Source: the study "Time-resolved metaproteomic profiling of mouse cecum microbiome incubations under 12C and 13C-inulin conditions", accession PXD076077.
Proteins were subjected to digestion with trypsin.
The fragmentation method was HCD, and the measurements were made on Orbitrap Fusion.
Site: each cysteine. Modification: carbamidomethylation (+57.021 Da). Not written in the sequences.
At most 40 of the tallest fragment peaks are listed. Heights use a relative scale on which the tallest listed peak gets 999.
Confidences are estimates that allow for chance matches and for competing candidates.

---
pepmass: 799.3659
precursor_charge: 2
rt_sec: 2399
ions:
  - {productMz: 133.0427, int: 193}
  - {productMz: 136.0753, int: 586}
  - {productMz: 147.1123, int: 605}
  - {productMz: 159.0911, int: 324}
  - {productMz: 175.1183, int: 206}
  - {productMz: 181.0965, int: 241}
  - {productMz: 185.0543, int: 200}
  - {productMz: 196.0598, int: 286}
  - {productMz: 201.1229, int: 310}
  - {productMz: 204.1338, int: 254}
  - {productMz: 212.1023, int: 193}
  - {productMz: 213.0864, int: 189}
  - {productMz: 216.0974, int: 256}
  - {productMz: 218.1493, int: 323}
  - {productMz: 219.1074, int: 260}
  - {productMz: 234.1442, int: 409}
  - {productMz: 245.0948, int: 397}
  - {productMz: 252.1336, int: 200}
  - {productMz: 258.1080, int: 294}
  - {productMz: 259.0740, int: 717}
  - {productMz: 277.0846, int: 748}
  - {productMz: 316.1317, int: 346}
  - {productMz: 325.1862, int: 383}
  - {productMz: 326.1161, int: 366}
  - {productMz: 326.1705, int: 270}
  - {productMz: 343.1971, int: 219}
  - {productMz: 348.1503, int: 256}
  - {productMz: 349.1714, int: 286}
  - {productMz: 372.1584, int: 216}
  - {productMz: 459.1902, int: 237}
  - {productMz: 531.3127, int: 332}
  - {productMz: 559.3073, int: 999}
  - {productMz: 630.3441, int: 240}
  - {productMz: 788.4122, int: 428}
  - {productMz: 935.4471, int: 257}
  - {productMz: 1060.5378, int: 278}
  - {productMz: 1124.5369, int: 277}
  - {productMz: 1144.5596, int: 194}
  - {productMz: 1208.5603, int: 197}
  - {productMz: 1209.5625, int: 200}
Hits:
* EM(ox)ISWM(ox)GTAPIDSK (99%)
Elemental formula: C68H108N16O24S2
Theoretical neutral mass: 1596.7164 Da
Share of listed intensity explained: 52%
Cleavages seen: 9 of 13
Neutral mass: 1596.717 Da
Stretches of unproven order: E1-M2, S4-W5, G7-T8, P10-I11
What each peak is: y(1) = 147.11, y(2) = 234.14, y(3) = 349.17, y(5) = 559.31, y(6) = 630.34, y(8) = 788.41, y(9) = 935.45, y(11) = 1208.56, b(2) = 277.08, y(11)-64 = 1144.56, b(2)-64 = 213.09, b(2)-18 = 259.07, b(3)-64 = 326.17, b(3)-18 = 372.16, b(4)-18 = 459.19, internal IS = 201.12, immonium W = 159.09, y(11) iso1 = 1209.56